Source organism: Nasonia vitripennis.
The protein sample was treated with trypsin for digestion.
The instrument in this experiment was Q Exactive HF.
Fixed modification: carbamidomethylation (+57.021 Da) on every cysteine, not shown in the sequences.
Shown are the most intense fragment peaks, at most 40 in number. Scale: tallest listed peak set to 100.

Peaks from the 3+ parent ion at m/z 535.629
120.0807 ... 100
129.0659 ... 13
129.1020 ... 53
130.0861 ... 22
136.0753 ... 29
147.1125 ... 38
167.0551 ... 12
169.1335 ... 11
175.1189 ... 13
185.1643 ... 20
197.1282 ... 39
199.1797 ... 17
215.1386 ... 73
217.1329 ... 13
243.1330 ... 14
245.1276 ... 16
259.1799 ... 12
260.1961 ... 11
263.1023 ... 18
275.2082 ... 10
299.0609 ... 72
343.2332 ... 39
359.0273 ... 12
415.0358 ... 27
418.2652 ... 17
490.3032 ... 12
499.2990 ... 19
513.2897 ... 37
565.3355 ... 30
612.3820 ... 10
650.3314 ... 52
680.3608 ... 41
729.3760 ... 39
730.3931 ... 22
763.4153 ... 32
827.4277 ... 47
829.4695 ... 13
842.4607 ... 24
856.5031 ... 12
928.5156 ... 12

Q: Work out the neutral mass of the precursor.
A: By the relation M = (m/z − 1.00728) × 3, M is 1603.865 Da.

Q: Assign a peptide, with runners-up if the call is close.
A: {"KVGELSDLICFPVK": "99%"}

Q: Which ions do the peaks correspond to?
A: 120.08 immonium F | 129.10 y1-H2O | 650.33 y5 | 343.23 y3 | 729.38 b7 | 147.11 y1 | 763.42 y6 | 842.46 b8 | 130.09 y1-NH3 | 490.30 y4